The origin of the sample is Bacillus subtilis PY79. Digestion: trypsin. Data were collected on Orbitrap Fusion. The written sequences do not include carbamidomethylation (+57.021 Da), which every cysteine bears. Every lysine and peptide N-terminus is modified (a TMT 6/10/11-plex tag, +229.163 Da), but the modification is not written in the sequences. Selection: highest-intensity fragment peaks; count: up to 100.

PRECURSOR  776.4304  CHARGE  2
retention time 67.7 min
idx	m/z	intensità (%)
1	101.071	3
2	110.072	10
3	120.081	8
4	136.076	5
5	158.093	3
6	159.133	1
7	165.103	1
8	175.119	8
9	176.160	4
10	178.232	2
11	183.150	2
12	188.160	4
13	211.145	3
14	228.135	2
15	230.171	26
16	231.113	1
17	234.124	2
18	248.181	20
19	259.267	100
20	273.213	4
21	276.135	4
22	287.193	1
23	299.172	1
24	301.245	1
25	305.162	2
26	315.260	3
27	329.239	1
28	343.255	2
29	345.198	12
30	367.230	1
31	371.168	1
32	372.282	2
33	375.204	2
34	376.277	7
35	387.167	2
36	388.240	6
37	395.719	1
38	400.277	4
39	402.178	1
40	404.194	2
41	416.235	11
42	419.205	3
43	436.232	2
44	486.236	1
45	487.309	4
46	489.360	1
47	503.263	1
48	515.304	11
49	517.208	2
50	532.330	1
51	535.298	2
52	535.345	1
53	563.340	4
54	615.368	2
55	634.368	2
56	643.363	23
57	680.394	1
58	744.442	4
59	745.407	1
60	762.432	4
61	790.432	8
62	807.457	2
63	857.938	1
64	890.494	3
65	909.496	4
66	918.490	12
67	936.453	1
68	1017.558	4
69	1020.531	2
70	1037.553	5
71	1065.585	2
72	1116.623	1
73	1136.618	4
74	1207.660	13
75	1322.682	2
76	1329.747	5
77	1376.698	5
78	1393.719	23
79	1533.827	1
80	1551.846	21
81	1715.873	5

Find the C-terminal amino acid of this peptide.
Arginine, i.e. R.

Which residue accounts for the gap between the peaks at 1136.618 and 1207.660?
Taking the difference yields 71.042, in agreement with alanine (A), residue mass 71.037.

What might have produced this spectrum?
DAVQFQVVNFR, 99%

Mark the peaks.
[(175.119, "y(1)"), (436.232, "y(3)"), (535.298, "y(4)"), (634.368, "y(5)"), (762.432, "y(6)"), (909.496, "y(7)"), (1037.553, "y(8)"), (1136.618, "y(9)"), (1207.660, "y(10)"), (345.198, "b(1)"), (416.235, "b(2)"), (515.304, "b(3)"), (643.363, "b(4)"), (790.432, "b(5)"), (918.490, "b(6)"), (1017.558, "b(7)"), (1116.623, "b(8)"), (158.093, "y(1)-17"), (305.162, "y(2)-17"), (419.205, "y(3)-17"), (745.407, "y(6)-17"), (1020.531, "y(8)-17"), (388.240, "a(2)"), (487.309, "a(3)"), (615.368, "a(4)"), (890.494, "a(6)"), (1551.846, "p"), (299.172, "internal AVQ"), (375.204, "internal VQF"), (404.194, "internal QFQ"), (503.263, "internal VQFQ"), (101.071, "immonium Q"), (120.081, "immonium F"), (230.171, "cleaved tag")]